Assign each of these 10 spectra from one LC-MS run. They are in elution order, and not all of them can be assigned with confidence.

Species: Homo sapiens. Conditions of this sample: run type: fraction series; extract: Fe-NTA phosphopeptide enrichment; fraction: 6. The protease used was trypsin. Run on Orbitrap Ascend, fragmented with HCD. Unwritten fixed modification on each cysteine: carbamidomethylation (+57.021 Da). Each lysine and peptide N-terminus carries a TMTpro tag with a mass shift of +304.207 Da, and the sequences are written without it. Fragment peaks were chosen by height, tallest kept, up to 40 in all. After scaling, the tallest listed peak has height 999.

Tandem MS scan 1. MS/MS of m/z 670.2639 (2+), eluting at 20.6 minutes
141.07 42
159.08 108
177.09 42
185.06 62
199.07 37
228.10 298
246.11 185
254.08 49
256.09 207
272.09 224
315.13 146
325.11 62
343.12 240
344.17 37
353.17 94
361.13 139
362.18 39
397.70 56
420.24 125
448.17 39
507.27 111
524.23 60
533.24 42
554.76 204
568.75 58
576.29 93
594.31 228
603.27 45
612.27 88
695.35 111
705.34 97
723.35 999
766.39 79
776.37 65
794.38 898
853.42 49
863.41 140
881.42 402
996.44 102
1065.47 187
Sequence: DSSEASDS(+79.97)AS [0.99]
Chemical formula: C42[13C]7H80N11[15N]2O28P; Bonds covered: 8 of 9; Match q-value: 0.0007; Protein: N-alpha-acetyltransferase 10 (NAA10, P41227); Location: 226-235; Stretches of unproven order: A9-S10
Labelled peaks: 159.08 = y2-H2O, 177.09 = y2, 246.11 = y3-H3PO4, 361.13 = y4-H3PO4, 420.24 = b1, 448.17 = y5-H3PO4, 507.27 = b2, 576.29 = b3-H2O, 594.31 = b3, 695.35 = a4, 705.34 = b4-H2O, 723.35 = b4, 766.39 = a5, 776.37 = b5-H2O, 794.38 = b5, 853.42 = a6, 863.41 = b6-H2O, 881.42 = b6, 996.44 = b7, 1065.47 = b8-H3PO4

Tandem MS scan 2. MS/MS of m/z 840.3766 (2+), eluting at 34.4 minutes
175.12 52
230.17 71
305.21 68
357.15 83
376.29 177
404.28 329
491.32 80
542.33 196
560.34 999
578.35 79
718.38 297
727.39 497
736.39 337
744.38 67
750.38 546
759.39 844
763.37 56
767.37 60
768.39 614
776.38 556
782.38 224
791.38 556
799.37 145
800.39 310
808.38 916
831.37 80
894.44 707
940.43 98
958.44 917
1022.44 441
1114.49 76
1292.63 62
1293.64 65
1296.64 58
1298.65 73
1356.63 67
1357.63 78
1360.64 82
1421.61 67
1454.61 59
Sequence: VSS(+79.97)PPNAM(+15.99)M(+15.99)SSR [0.90]
Chemical formula: C58[13C]7H112N17[15N]2O26PS2; Bonds covered: 4 of 11; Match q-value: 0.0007; Protein: Nuclear receptor coactivator 3 (NCOA3, Q9Y6Q9); Location: 1328-1339; Stretches of unproven order: P4-S11
Labelled peaks: 175.12 = y1, 305.21 = tag ion, 376.29 = a1, 404.28 = b1, 491.32 = b2, 560.34 = b3-H3PO4, 791.38 = parent-H3PO4++, 808.38 = parent-CH4SO++, 831.37 = parent-H2O++, 958.44 = y9-CH4SO, 1022.44 = y9

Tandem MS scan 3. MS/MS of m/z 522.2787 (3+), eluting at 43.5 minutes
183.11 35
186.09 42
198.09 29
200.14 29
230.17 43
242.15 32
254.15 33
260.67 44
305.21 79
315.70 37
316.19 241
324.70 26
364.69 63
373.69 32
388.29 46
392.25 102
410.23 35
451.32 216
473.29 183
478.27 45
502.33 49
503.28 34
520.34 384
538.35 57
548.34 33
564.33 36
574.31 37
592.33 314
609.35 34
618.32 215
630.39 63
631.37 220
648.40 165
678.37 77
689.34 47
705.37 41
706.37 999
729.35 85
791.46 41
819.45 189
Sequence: SEANLQS(+79.97)K [0.99]
Chemical formula: C51[13C]14H112N13[15N]4O24P; Bonds covered: 6 of 7; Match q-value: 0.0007; Protein: P2Y purinoceptor 1 (P2RY1, P47900); Location: 346-353; Stretches of unproven order: E2-A3
Labelled peaks: 186.09 = int AN, 242.15 = int LQ, 260.67 = y2-H3PO4++, 305.21 = tag ion, 324.70 = y3-H3PO4++, 364.69 = y3-H2O++, 373.69 = y3++, 392.25 = b1, 451.32 = y1, 503.28 = b2-H2O, 520.34 = y2-H3PO4, 564.33 = a3, 574.31 = b3-H2O, 592.33 = b3, 618.32 = y2, 648.40 = y3-H3PO4, 678.37 = a4, 689.34 = b4-NH3, 706.37 = b4, 729.35 = y3-NH3, 791.46 = a5, 819.45 = b5

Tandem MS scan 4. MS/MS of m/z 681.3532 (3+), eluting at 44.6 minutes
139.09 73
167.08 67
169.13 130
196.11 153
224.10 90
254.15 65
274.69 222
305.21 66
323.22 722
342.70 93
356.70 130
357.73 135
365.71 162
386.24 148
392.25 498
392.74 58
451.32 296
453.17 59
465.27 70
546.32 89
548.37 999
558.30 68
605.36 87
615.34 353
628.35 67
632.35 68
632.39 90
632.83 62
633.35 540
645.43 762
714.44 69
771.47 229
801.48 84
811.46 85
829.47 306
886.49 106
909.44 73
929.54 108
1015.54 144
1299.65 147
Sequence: SPGSPVGEGTGS(+79.97)PPK [0.99]
Chemical formula: C73[13C]14H143N18[15N]4O31P; Bonds covered: 9 of 14; Protein: Alpha-adducin (ADD1, P35611); Location: 355-369; Stretches of unproven order: P2-G3, P5-V6, G9-S12
Labelled peaks: 254.15 = int PVG, 274.69 = y2++, 305.21 = tag ion, 323.22 = y3++, 357.73 = y4-H3PO4++, 386.24 = y5-H3PO4++, 392.25 = b1, 451.32 = y1, 465.27 = y7-H3PO4++, 546.32 = b3, 548.37 = y2, 558.30 = y9-H3PO4++, 605.36 = a4, 615.34 = b4-H2O, 633.35 = b4, 645.43 = y3, 714.44 = y4-H3PO4, 771.47 = y5-H3PO4, 801.48 = a6, 811.46 = b6-H2O, 829.47 = b6, 886.49 = b7, 929.54 = y7-H3PO4, 1015.54 = b8, 1299.65 = b12-H3PO4

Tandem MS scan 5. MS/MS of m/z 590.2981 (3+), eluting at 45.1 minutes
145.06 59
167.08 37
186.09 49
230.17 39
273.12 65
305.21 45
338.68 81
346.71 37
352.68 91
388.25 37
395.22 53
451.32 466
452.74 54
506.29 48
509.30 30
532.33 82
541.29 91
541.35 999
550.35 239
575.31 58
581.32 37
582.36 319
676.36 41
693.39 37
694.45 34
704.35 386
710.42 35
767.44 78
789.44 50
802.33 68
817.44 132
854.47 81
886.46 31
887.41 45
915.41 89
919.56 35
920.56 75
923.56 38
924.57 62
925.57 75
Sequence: SNS(+79.97)EISGQMK [0.95]
Chemical formula: C58[13C]14H124N15[15N]4O27PS; Bonds covered: 7 of 9; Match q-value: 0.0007; Protein: Adenomatous polyposis coli protein (APC, P25054); Location: 2205-2214; Stretches of unproven order: S1-N2, S3-E4
Labelled peaks: 145.06 = int SG, 186.09 = int GQ, 273.12 = int SGQ, 305.21 = tag ion, 451.32 = y1, 506.29 = b2, 575.31 = b3-H3PO4, 582.36 = y2, 693.39 = y3-NH3, 704.35 = b4-H3PO4, 710.42 = y3, 767.44 = y4, 802.33 = b4, 817.44 = b5-H3PO4, 854.47 = y5, 887.41 = a5, 915.41 = b5

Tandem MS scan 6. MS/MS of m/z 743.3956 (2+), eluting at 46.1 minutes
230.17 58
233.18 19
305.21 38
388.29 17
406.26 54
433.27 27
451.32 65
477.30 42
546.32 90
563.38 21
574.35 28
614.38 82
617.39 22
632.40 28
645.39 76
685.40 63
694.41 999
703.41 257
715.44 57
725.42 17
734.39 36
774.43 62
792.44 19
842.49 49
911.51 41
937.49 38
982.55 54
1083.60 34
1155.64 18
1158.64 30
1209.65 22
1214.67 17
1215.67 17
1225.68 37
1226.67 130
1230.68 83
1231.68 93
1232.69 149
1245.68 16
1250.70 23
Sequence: TAS(+79.97)VEYK [0.99]
Chemical formula: C51[13C]14H107N10[15N]4O22P; Bonds covered: 5 of 6; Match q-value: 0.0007; Protein: Sphingomyelin phosphodiesterase 3 (SMPD3, Q9NY59); Location: 207-213; Stretches of unproven order: V4-E5
Labelled peaks: 305.21 = tag ion, 406.26 = b1, 451.32 = y1, 477.30 = b2, 546.32 = b3-H3PO4, 614.38 = y2, 645.39 = b4-H3PO4, 694.41 = parent-H3PO4++, 725.42 = y3-H2O, 734.39 = parent-H2O++, 774.43 = b5-H3PO4, 842.49 = y4, 911.51 = y5-H3PO4, 937.49 = b6-H3PO4, 982.55 = y6-H3PO4

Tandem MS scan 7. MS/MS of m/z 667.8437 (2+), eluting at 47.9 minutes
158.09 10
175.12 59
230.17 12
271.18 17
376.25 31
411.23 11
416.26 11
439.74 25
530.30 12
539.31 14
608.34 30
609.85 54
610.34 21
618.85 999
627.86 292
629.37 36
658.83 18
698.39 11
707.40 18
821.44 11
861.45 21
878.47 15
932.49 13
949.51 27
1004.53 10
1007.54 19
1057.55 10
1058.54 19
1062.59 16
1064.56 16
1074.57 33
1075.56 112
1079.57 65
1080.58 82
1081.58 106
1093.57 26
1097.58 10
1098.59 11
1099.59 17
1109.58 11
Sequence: AYS(+79.97)VNGALR [0.99]
Chemical formula: C49[13C]7H93N14[15N]2O19P; Bonds covered: 6 of 8; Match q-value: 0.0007; Protein: Bromodomain and WD repeat-containing protein 3 (BRWD3, Q6RI45); Location: 676-684; Stretches of unproven order: G6-L8
Labelled peaks: 158.09 = y1-NH3, 175.12 = y1, 271.18 = y2-NH3, 376.25 = b1, 416.26 = y4, 530.30 = y5, 539.31 = b2, 608.34 = b3-H3PO4, 618.85 = parent-H3PO4++, 629.37 = y6, 658.83 = parent-H2O++, 698.39 = y7-H3PO4, 707.40 = b4-H3PO4, 821.44 = b5-H3PO4, 861.45 = y8-H3PO4, 878.47 = b6-H3PO4, 949.51 = b7-H3PO4, 1062.59 = b8-H3PO4

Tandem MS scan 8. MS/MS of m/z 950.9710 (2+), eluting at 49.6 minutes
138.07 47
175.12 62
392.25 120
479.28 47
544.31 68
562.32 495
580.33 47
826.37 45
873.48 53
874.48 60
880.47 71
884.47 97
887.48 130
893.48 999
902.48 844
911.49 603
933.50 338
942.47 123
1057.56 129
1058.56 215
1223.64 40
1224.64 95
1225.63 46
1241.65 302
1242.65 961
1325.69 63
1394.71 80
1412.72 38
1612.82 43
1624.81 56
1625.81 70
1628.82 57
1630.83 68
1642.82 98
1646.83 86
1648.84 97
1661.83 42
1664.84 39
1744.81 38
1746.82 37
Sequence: SST(+79.97)PSPSPLNLSSSR [0.85]; else SSTPS(+79.97)PSPLNLSSSR [0.05]
Too few site-determining ions to place the modification firmly.
Chemical formula: C70[13C]7H131N20[15N]2O31P; Bonds covered: 6 of 14; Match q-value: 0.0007; Protein: Zinc finger E-box-binding homeobox 1 (ZEB1, P37275); Location: 700-714; Stretches of unproven order: P4-S5, P6-S7, P8-S14
Labelled peaks under the best match: 175.12 = y1, 392.25 = b1, 479.28 = b2, 562.32 = b3-H3PO4, 826.37 = b5-H2O, 873.48 = y8, 1057.56 = y10, 1223.64 = y12-H2O, 1241.65 = y12

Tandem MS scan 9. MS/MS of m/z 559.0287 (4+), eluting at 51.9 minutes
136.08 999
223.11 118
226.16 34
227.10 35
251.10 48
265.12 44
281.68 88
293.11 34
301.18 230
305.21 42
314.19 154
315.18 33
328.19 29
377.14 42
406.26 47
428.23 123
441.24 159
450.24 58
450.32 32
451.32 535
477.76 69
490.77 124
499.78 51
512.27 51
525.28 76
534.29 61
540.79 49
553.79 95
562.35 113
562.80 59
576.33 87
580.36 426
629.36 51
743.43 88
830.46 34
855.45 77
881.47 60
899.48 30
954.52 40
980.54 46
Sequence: TTS(+79.97)PPEVSGYSYEK [0.85]; else TT(+79.97)SPPEVSGYSYEK [0.10]
Too few site-determining ions to place the modification firmly.
Chemical formula: C84[13C]14H152N17[15N]4O35P; Bonds covered: 5 of 13; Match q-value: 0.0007; Protein: Microtubule-associated protein 1B (MAP1B, P46821); Location: 1963-1976; Stretches of unproven order: T2-Y10
Labelled peaks under the best match: 136.08 = immonium Y, 223.11 = int YS-CO, 226.16 = y1++, 227.10 = int PE, 251.10 = int YS, 265.12 = int YE-CO, 281.68 = y2-H2O++, 293.11 = int YE, 305.21 = tag ion, 406.26 = b1, 451.32 = y1, 562.35 = y2-H2O, 576.33 = b3-H3PO4, 580.36 = y2, 743.43 = y3, 830.46 = y4, 899.48 = b6-H3PO4

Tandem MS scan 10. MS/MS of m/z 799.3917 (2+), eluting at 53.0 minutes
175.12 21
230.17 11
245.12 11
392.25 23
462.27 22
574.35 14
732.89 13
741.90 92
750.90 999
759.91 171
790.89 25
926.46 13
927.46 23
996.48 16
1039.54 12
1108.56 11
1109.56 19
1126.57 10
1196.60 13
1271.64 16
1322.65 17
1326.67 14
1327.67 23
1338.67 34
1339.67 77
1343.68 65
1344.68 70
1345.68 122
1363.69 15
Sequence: SIS(+79.97)FTSESISR [0.70]; else S(+79.97)ISFTSESISR [0.15]
Too few site-determining ions to place the modification firmly.
Protein: Protein Aster-C (GRAMD1C, Q8IYS0); Location: 239-249
Labelled peaks under the best match: 175.12 = y1, 245.12 = y2-NH3, 392.25 = b1, 462.27 = y4, 574.35 = b3-H3PO4, 790.89 = parent-NH3++, 926.46 = y8, 1108.56 = y10-H3PO4